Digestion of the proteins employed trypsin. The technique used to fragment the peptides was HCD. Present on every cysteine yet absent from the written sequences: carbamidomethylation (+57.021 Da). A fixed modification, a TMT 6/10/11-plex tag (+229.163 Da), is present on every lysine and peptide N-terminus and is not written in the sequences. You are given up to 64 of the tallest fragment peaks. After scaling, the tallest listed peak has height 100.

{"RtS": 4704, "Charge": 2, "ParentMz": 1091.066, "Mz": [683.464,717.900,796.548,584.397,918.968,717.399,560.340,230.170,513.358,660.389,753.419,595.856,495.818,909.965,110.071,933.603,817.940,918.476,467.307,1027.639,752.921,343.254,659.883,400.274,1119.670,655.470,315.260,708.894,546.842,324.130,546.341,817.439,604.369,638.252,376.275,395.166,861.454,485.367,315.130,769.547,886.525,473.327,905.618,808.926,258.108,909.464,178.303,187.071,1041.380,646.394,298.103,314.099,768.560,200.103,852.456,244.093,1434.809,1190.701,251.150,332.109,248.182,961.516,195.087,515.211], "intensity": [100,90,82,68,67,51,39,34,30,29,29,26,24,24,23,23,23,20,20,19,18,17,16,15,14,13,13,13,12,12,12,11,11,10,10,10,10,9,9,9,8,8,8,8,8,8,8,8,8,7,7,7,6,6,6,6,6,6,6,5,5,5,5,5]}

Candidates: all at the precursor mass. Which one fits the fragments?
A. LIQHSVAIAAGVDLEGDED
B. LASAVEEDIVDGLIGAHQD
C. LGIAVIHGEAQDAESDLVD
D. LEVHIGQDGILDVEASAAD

Answer: C

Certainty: secure, 99%
Matched peaks: b5+ 683.46, b6+ 796.55, b4+ 584.40, b12++ 717.40, b9++ 560.34, whole tag 230.17, b3+ 513.36, b13++ isotope 753.42, b10++ 595.86, immonium H 110.07, b7+ 933.60, b16++ 918.48, b13++ 752.92, b1+ 343.25, b11++ 659.88, b2+ 400.27, b9+ 1119.67, a5+ 655.47, a1+ 315.26, b12-NH3++ 708.89, int. HGE 324.13, b14++ 817.44, int. HGEA 395.17, a3+ 485.37, int. AQD 315.13, b14-NH3++ 808.93, int. GEA 258.11, b16-H2O++ 909.46, int. GE 187.07, int. ESD-H2O 314.10, int. AQ 200.10, int. QD 244.09, b10+ 1190.70, int. IH 251.15, int. ESD 332.11, int. HG 195.09